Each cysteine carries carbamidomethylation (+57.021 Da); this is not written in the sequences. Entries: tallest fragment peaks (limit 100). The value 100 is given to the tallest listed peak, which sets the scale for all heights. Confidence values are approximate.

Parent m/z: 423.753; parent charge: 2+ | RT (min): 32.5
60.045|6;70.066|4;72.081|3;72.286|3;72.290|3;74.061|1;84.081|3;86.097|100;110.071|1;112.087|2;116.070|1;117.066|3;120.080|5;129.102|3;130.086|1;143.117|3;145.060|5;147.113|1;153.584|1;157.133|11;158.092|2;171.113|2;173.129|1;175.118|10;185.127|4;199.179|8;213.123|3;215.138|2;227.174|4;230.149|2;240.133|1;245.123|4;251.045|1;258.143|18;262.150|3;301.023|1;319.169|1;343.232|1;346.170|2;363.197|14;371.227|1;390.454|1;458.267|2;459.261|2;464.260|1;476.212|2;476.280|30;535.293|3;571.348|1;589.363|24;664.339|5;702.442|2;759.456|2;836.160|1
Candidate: SGLLLTSR (99%)
Formula: C36H67N11O12
Calculated mass: 845.4971 Da
Share of listed intensity explained: 79%
Cleavages seen: 6 of 7
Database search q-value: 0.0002
Order not shown by the fragments: S1-G2
Peak annotations: y1+ = 175.118, y2+ = 262.150, y3+ = 363.197, y4+ = 476.280, y5+ = 589.363, y6+ = 702.442, b2+ = 145.060, b3+ = 258.143, b4+ = 371.227, y1-NH3+ = 158.092, y2-NH3+ = 245.123, y3-NH3+ = 346.170, y4-H2O+ = 458.267, y5-H2O+ = 571.348, b3-H2O+ = 240.133, a1+ = 60.045, a2+ = 117.066, a3+ = 230.149, a4+ = 343.232, GL-CO internal = 143.117, GL internal = 171.113, LL-CO internal = 199.179, LT internal = 215.138, LL internal = 227.174, T immonium = 74.061, L/I immonium = 86.097, R-NH3 immonium = 112.087

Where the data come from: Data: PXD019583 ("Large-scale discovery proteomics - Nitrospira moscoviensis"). The specimen is from Nitrospira moscoviensis. Recorded for this sample: run type: fraction series; strain: M-1; genome: NZ_CP011801.1; material: cells; medium: NOB mineral salts medium with nitrite; setting: membrane bioreactor, steady state; extract: soluble protein fraction, high pH reversed-phase fractionated; fraction: high pH fraction 5. Proteins were subjected to digestion with trypsin. Mass spectrometer used: Q Exactive.